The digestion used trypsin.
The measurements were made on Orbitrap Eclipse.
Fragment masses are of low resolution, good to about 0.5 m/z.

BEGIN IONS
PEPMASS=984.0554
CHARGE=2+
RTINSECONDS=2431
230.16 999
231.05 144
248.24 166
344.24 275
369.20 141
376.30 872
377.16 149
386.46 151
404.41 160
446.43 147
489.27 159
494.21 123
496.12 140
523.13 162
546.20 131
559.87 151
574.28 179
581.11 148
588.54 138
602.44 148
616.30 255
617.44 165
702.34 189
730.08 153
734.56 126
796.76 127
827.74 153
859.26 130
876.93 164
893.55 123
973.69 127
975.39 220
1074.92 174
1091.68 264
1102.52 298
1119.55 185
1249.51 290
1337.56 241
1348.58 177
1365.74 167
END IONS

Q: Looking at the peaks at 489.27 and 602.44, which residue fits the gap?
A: The residue matching the gap of 113.17 is leucine or isoleucine (L/I), residue mass 113.08.

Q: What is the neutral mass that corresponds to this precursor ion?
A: Using (m/z − 1.00728) × 2, the mass is 1966.096 Da.

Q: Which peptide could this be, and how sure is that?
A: [TMT6plex]-RTEMENEFVLIK[TMT6plex] (99%)

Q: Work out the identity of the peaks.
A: 376.30: y1, 489.27: y2, 602.44: y3, 1091.68: y7, 386.46: b1, 616.30: b3, 1119.55: b7, 1365.74: b9, 859.26: b5-NH3, 1102.52: b7-NH3, 1249.51: b8-NH3, 1348.58: b9-NH3, 588.54: a3, 975.39: prec-H2O(2+), 377.16: y1 isotope

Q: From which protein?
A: Keratin, type II cytoskeletal 8 (Krt8, P11679), residues 192 to 203.

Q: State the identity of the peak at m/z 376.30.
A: The ion y1 gives the peak at m/z 376.30; it corresponds to the last residue (K), charge 1+.

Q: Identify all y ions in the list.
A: y1, y2, y3 and y7.